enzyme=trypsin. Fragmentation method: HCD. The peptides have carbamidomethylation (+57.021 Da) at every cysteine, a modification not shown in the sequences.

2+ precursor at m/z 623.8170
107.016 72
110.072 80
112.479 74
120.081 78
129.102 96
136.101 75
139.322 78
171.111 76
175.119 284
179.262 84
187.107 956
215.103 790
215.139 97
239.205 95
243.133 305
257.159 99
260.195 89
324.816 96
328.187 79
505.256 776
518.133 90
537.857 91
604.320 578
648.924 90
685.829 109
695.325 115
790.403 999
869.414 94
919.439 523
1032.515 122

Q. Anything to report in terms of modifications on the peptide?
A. No, nothing to report.

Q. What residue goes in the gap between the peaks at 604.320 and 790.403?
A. Spacing 186.083 -> tryptophan (W), residue mass 186.079.

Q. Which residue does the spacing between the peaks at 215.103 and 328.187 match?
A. The match is leucine or isoleucine (L/I): gap 113.084, residue mass 113.084.

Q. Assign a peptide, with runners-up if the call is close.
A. DVLEWVACVR
Confidence: 99%

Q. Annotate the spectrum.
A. 175.12 (y1); 505.26 (y4); 604.32 (y5); 790.40 (y6); 919.44 (y7); 1032.52 (y8); 215.10 (b2); 328.19 (b3); 257.16 (y2-NH3); 187.11 (a2); 171.11 (int. VA); 215.14 (int. LE-CO); 243.13 (int. LE)

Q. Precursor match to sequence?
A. The theoretical m/z is 623.8161, which gives an error of +1.5 ppm.

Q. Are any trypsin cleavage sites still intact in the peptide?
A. The peptide contains none.